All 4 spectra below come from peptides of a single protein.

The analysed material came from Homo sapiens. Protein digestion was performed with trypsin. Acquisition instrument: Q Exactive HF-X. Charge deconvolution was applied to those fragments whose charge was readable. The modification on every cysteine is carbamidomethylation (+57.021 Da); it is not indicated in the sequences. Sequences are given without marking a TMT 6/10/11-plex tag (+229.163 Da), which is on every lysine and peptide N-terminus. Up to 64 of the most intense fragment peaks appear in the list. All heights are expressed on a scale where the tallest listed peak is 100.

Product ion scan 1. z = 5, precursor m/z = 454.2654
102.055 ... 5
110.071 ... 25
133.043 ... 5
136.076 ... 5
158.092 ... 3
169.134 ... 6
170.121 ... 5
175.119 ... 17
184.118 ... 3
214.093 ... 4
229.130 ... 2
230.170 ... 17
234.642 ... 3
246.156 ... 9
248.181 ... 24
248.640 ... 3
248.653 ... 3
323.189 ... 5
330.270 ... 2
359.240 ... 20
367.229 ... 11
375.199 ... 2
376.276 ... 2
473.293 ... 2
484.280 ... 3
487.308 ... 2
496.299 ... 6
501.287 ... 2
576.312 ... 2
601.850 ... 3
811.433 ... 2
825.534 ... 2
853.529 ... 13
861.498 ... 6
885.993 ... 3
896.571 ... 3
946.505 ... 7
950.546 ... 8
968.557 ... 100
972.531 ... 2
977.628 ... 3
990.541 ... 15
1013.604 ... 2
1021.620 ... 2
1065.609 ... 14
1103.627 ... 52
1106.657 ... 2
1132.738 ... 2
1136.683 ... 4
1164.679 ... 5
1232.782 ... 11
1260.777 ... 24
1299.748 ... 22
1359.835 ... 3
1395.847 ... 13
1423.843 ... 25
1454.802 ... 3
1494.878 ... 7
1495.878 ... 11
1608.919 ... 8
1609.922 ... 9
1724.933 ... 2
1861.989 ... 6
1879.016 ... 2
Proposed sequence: HEKDPVLEKEAER [probable]
Explained peaks: 102.06 is immonium E; 110.07 is immonium H; 158.09 is y1-NH3; 175.12 is y1; 184.12 is b1^2; 230.17 is cleaved tag; 248.64 is b2^2; 367.23 is b1; 375.20 is y3; 473.29 is int(KD); 487.31 is int(EK); 601.85 is y8^2; 825.53 is a3; 853.53 is b3; 861.50 is y5; 950.55 is b4-H2O; 968.56 is b4; 972.53 is y6-H2O; 990.54 is y6; 1065.61 is b5; 1103.63 is y7; 1136.68 is a6; 1164.68 is b6; 1299.75 is y9

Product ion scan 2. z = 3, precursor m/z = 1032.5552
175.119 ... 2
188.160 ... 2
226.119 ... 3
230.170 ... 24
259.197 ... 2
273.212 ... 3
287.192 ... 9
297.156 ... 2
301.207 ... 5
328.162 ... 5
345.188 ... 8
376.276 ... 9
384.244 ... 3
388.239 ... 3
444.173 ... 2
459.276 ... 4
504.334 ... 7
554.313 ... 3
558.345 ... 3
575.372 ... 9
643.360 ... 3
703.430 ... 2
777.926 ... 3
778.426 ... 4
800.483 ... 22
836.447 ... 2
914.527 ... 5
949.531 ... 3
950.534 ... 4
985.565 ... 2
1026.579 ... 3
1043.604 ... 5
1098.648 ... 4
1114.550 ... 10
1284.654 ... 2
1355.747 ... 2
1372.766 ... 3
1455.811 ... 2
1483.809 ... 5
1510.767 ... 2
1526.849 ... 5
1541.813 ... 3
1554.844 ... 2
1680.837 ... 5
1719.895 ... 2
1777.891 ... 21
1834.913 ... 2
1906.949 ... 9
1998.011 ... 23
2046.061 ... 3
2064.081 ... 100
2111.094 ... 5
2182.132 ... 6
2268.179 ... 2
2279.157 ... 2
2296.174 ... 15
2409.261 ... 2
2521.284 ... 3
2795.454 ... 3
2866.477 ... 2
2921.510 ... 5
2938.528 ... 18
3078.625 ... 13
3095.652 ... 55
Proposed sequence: ASAVESLRPSQQAPSGSDLANPQAQK [secure]
Explained peaks: 230.17 is cleaved tag; 273.21 is a1; 297.16 is int(QAP); 301.21 is b1; 328.16 is int(QQA); 376.28 is y1; 388.24 is b2; 444.17 is int(PSGSD); 459.28 is b3; 504.33 is y2; 558.35 is b4; 575.37 is y3; 703.43 is y4; 777.93 is b13^2; 778.43 is b13^2 M+1; 800.48 is y5; 914.53 is y6; 985.57 is y7; 1026.58 is b8-NH3; 1043.60 is b8; 1098.65 is y8; 1355.75 is b11; 1455.81 is a12; 1483.81 is b12; 1526.85 is a13; 1541.81 is y13; 1554.84 is b13; 1998.01 is b18; 2111.09 is b19; 2182.13 is b20; 2268.18 is a21; 2279.16 is b21-NH3; 2296.17 is b21; 2409.26 is y21; 2521.28 is b23; 2795.45 is y25; 3095.65 is prec

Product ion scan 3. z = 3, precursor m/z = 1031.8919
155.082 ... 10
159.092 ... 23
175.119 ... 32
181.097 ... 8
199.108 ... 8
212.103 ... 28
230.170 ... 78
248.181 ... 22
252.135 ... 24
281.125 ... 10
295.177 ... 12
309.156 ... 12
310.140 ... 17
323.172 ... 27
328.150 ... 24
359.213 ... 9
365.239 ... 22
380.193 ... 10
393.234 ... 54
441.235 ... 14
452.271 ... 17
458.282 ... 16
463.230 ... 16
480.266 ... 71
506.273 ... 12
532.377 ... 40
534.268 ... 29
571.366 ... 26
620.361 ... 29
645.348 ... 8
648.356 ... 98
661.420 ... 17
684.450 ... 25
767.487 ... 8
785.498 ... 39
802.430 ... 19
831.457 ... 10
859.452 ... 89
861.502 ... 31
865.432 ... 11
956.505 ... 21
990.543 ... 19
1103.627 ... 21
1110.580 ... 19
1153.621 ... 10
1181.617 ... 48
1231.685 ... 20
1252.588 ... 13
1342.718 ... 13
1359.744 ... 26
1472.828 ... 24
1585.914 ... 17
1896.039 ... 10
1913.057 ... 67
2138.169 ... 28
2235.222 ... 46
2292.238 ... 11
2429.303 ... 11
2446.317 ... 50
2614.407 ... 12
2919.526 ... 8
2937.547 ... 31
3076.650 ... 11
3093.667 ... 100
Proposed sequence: YSPAPGGPPGAPTELLQQLEAEEKR [secure]
Explained peaks: 155.08 is int(PG); 175.12 is y1; 181.10 is int(PT-H2O); 199.11 is int(PT); 212.10 is int(PGG); 230.17 is cleaved tag; 252.14 is int(GPP); 309.16 is int(PGGP); 310.14 is int(PTE-H2O); 323.17 is int(PAPG); 328.15 is int(PTE); 365.24 is a1; 380.19 is int(PAPGG); 393.23 is b1; 441.24 is int(PTEL); 452.27 is a2; 463.23 is int(PGGPPG); 480.27 is b2; 532.38 is y2; 620.36 is a4; 648.36 is b4; 661.42 is y3; 802.43 is b6; 831.46 is a7; 859.45 is b7; 861.50 is y5; 956.51 is b8; 990.54 is y6; 1103.63 is y7; 1110.58 is b10; 1153.62 is a11; 1181.62 is b11; 1231.69 is y8; 1342.72 is y9-NH3; 1359.74 is y9; 1472.83 is y10; 1585.91 is y11; 1896.04 is y14-NH3; 1913.06 is y14; 2138.17 is y17; 2235.22 is y18; 2292.24 is y19; 2429.30 is y21-NH3; 2446.32 is y21; 2614.41 is y23; 3093.67 is prec

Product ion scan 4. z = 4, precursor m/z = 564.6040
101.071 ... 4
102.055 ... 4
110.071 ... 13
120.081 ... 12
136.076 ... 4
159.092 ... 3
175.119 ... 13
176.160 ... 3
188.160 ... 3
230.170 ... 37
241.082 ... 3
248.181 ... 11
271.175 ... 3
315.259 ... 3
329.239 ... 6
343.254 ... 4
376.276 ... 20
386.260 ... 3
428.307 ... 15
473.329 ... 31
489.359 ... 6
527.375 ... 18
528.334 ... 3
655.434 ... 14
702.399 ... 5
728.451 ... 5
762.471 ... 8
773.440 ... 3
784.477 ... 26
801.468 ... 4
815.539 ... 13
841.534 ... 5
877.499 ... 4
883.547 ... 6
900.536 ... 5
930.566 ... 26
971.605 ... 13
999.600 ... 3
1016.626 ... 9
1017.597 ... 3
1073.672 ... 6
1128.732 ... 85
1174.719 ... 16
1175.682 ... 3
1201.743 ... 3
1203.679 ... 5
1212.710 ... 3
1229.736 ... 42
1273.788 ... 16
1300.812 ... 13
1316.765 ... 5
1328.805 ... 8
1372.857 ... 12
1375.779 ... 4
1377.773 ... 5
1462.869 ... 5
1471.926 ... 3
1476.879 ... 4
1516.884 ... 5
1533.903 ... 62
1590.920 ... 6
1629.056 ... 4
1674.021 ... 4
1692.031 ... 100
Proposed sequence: VVVQEVVVTQKDPK [secure]
Explained peaks: 101.07 is immonium Q; 102.06 is immonium E; 230.17 is cleaved tag; 329.24 is b1; 376.28 is y1; 428.31 is b2; 473.33 is y2; 527.38 is b3; 528.33 is y5-H2O^2; 655.43 is b4; 702.40 is int(TQKD); 784.48 is b5; 883.55 is b6; 1073.67 is y5; 1174.72 is y6; 1273.79 is y7; 1372.86 is y8; 1471.93 is y9

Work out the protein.
Envoplakin (EVPL, Q92817).